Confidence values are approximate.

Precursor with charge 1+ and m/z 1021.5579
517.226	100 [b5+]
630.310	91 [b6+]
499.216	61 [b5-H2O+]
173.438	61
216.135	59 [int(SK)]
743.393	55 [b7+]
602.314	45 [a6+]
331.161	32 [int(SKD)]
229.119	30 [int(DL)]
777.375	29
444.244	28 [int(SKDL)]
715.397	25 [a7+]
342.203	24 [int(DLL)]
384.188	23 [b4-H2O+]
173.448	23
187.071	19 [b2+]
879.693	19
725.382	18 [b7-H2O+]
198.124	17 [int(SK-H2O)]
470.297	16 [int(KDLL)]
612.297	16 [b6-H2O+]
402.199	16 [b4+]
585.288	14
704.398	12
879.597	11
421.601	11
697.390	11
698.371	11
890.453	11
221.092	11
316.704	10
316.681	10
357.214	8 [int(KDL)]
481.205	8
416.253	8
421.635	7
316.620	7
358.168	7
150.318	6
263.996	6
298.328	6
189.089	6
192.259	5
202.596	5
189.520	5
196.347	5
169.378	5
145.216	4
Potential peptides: {"GESKDLLFI": "secure, 99%"}
Modified residues: none | Chemical formula: C47H76N10O15 | Theoretical neutral mass: 1020.5492 Da | Precursor error: +1.4 ppm | Bond coverage: 5 of 8 | Protein's organism: Homo sapiens | Precursor neutral mass: 1020.551 Da

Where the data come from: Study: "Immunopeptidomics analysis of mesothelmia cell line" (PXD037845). Sampled organism(s): Homo sapiens. Digestion protocol: none (no protease). Source instrument: Orbitrap Fusion.